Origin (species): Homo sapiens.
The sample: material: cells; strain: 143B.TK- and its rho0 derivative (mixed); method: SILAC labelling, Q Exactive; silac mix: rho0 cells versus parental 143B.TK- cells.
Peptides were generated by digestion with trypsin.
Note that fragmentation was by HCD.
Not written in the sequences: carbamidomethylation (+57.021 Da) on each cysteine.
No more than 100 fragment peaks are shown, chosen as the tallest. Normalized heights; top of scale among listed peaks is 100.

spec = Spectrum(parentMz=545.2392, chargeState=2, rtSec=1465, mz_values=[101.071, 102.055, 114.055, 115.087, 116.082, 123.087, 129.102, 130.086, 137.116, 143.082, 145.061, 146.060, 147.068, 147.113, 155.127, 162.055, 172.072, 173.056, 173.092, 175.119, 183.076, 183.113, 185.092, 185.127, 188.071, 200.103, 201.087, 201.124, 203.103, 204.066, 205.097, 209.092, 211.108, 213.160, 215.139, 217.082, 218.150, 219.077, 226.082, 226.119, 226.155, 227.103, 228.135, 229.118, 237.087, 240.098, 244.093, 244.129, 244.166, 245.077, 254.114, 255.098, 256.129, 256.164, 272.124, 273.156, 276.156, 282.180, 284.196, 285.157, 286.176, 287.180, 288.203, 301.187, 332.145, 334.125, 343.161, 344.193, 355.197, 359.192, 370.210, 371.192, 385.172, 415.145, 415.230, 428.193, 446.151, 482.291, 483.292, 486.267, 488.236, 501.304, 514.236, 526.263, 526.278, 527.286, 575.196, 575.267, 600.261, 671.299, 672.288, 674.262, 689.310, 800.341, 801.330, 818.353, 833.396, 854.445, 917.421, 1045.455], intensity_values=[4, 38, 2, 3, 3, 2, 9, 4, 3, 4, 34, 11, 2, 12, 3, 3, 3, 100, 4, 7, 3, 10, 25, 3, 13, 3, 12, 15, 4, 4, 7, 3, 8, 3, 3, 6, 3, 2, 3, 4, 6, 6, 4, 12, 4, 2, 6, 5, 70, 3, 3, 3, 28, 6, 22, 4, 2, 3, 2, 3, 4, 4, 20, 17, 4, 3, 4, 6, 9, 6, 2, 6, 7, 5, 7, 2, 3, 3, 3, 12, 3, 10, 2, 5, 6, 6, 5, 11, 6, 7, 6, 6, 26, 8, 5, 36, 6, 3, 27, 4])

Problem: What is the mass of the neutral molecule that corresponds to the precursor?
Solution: 1088.464 Da, where the mass equals 2 times (m/z − 1.00728).

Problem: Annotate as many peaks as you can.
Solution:
147.11  y1+ +K
244.17  y2+ +P
359.19  y3+ +D
488.24  y4+ +E
575.27  y5+ +S
689.31  y6+ +N
818.35  y7+ +E
917.42  y8+ +V
173.06  b1+ +[Carbamyl]-E
272.12  b2+ +V
129.10  y1-H2O+
130.09  y1-NH3+
226.16  y2-H2O+
671.30  y6-H2O+
672.29  y6-NH3+
800.34  y7-H2O+
801.33  y7-NH3+
254.11  b2-H2O+
145.06  a1+
244.13  a2+
201.12  int VE-CO
211.11  int VE-H2O
217.08  int SE
226.08  int EN-H2O
229.12  int VE
244.09  int EN
245.08  int ED
343.16  int VEN
446.15  int NSED
102.06  immonium E

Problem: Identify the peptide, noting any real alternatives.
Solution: [Carbamyl]-EVENSEDPK
Estimated probability: 99%

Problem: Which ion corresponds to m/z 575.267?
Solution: m/z 575.267 is assigned as y5+, that is, the last 5 residues (SEDPK), charge 1+.

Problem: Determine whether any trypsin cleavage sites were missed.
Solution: None were missed.

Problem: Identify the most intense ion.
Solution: The peak at m/z 173.056 belongs to b1+, i.e. the first residue (E), charge 1+.

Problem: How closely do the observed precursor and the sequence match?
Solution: By calculation the m/z is 545.2384, which means an error of +1.5 ppm.